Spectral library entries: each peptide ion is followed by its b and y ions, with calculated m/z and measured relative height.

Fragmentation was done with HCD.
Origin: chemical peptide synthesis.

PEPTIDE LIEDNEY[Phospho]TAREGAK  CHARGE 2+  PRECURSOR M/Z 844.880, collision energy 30
147.113,18 <y1>
227.175,58 <b2>
275.171,17 <y3>
404.214,8 <y4>
471.245,8 <b4>
560.315,20 <y5>
585.288,19 <b5>
609.761,56 <y10^2+>
631.352,19 <y6>
667.275,57 <y11^2+>
731.796,100 <y12^2+>
732.400,25 <y7>
788.338,49 <y13^2+>
975.430,36 <y8>
1104.472,19 <y9>
1218.515,29 <y10>
1285.546,6 <b10>
1333.542,25 <y11>
1414.589,7 <b11>
1462.585,37 <y12>
1471.610,6 <b12>

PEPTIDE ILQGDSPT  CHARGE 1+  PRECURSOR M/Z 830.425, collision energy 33
217.118,100 <y2>
227.175,33 <b2>
304.150,24 <y3>
355.234,25 <b3>
412.255,7 <b4>
527.282,10 <b5>
604.257,18 <y6>
614.314,12 <b6>
717.341,6 <y7>

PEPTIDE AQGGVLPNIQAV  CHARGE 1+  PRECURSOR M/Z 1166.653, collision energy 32
200.103,5 <b2>
317.182,13 <y3>
413.214,11 <b5>
430.266,6 <y4>
526.298,17 <b6>
623.351,6 <b7>
641.362,100 <y6>
737.394,10 <b8>
754.446,23 <y7>
850.478,17 <b9>
978.537,5 <b10>

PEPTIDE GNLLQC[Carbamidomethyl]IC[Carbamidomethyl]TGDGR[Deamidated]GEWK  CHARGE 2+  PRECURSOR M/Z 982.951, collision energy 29
147.113,3 <y1>
172.072,45 <b2>
285.156,100 <b3>
333.192,27 <y2>
398.240,28 <b4>
519.256,50 <y4>
526.298,6 <b5>
686.329,13 <b6>
733.363,23 <y6>
799.413,4 <b7>
840.877,4 <y14^2+>
905.411,25 <y8>
1006.459,21 <y9>
1166.490,45 <y10>
1279.574,19 <y11>
1439.604,39 <y12>
1567.663,17 <y13>

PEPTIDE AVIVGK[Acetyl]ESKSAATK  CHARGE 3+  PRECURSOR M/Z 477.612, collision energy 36
147.113,25 <y1>
171.113,53 <b2>
248.160,23 <y2>
284.197,13 <b3>
319.198,10 <y3>
390.235,6 <y4>
411.222,2 <y8^2+>
440.287,3 <b5>
477.267,23 <y5>
496.275,22 <y9^2+>
524.785,100 <y10^2+>
574.320,60 <y11^2+>
605.362,9 <y6>
630.862,13 <y12^2+>
692.394,32 <y7>
821.436,44 <y8>
991.542,5 <y9>
1048.563,38 <y10>
1147.632,5 <y11>

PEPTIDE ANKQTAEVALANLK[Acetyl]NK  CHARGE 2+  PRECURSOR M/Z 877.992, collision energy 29
147.113,6 <y1>
186.087,4 <b2>
261.156,34 <y2>
314.182,28 <b3>
431.261,44 <y3>
442.241,48 <b4>
543.289,22 <b5>
544.345,22 <y4>
614.326,16 <b6>
658.388,45 <y5>
729.425,60 <y6>
743.368,16 <b7>
785.452,49 <y14^2+>
842.509,48 <y7>
913.547,100 <y8>
1012.615,52 <y9>
1026.558,24 <b10>
1097.595,13 <b11>
1141.658,55 <y10>
1212.695,63 <y11>
1313.742,92 <y12>
1324.722,6 <b13>
1441.801,42 <y13>
1494.828,5 <b14>

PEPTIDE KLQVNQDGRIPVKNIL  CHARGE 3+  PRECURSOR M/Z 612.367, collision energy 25
505.329,80 <y9^2+>
576.828,20 <b10^2+>
674.888,60 <b12^2+>
738.936,100 <b13^2+>
795.957,20 <b14^2+>
797.457,20 <y14^2+>
826.442,40 <b7>
853.999,40 <y15^2+>